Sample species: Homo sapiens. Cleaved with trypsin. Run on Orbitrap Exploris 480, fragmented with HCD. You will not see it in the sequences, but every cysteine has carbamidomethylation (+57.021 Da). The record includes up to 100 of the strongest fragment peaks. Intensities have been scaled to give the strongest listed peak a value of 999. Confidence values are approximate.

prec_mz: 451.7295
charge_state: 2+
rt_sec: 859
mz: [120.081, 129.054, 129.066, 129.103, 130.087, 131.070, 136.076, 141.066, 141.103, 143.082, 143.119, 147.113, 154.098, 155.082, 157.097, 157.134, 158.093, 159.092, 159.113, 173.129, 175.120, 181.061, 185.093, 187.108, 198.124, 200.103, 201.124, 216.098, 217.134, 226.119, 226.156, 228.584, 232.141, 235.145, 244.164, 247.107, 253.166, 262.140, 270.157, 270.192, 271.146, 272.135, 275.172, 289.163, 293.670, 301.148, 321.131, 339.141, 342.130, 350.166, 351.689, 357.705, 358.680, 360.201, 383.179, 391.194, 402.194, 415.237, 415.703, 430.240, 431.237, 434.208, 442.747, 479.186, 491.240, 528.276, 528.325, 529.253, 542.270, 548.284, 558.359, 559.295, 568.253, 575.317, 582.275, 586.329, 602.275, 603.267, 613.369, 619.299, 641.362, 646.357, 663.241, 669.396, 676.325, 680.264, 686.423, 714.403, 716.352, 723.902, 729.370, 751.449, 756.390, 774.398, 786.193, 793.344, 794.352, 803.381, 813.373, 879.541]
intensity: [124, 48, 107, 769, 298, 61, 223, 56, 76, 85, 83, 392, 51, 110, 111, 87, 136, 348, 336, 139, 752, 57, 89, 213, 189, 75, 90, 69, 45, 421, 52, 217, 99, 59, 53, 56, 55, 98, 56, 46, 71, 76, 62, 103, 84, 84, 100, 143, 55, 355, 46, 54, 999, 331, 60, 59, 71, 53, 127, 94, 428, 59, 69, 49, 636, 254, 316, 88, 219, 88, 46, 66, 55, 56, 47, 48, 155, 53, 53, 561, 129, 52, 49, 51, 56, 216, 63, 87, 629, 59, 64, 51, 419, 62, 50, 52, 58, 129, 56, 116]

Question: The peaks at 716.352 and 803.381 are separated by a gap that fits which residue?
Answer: Delta = 87.029; match: serine (S) (residue mass 87.032).

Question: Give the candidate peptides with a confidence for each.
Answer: VSPQMANR
Posterior probability: 99%

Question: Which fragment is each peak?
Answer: {"y1+": 175.12, "y2+": 289.16, "y3+": 360.20, "y4+": 491.24, "y5+": 619.30, "y6+": 716.35, "y6++": 358.68, "y7+": 803.38, "y7++": 402.19, "b2+": 187.11, "y1-NH3+": 158.09, "y2-NH3+": 272.14, "y5-NH3+": 602.28, "y6-NH3++": 350.17, "a2+": 159.11}

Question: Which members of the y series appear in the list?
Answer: y1, y2, y3, y4, y5, y6 and y7.